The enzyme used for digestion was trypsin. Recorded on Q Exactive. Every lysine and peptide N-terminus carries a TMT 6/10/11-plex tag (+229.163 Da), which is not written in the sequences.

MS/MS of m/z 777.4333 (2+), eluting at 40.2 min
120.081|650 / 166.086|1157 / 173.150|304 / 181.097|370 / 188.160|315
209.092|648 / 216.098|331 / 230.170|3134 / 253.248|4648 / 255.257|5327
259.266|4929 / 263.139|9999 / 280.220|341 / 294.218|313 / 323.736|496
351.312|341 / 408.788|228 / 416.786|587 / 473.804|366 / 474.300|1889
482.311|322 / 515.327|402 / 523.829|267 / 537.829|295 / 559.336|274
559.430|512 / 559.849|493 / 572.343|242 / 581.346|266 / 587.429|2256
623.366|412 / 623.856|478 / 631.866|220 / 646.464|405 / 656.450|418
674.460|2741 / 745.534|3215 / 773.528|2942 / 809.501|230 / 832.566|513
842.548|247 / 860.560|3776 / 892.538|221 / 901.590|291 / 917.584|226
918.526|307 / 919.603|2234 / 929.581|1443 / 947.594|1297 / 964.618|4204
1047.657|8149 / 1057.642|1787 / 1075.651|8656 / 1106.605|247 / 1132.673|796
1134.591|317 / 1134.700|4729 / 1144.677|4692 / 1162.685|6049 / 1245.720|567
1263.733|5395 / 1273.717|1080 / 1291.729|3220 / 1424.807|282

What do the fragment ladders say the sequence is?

With a charge of 2+, the precursor at m/z 777.4333 amounts to 1552.852 Da as a neutral molecule.

The b series goes from the N-terminus, and its starting value is a proton (1.007):
b1 587.429: +586.422 = K(+229.16) with the terminal +229.16
b2 674.460: +87.031 = S
b3 773.528: +99.068 = V
b4 860.560: +87.032 = S
b5 947.594: +87.034 = S
b6 1075.651: +128.057 = Q
b7 1162.685: +87.034 = S
b8 1291.729: +129.044 = E
Going from the last b ion to the whole peptide (MH+ minus water): 244.12 = a gap consistent with F + P, or L/I + M

These steps get as far as KSVSSQSE<244.12>, leaving the gaps open.

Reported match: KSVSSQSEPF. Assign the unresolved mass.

PF accounts for the 244.12 gap (calc. 244.121).
Whole peptide: calculated 1552.850 Da, measured 1552.852.

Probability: 0.99
Peak assignments: 120.081 = imm F, 166.086 = y1, 216.098 = int(SQ), 230.170 = tag ion, 263.139 = y2, 474.300 = b5++, 559.430 = a1, 587.429 = b1, 646.464 = a2, 656.450 = b2-H2O, 674.460 = b2, 745.534 = a3, 773.528 = b3, 832.566 = a4, 842.548 = b4-H2O, 860.560 = b4, 919.603 = a5, 929.581 = b5-H2O, 947.594 = b5, 1047.657 = a6, 1057.642 = b6-H2O, 1075.651 = b6, 1144.677 = b7-H2O, 1162.685 = b7, 1263.733 = a8, 1273.717 = b8-H2O, 1291.729 = b8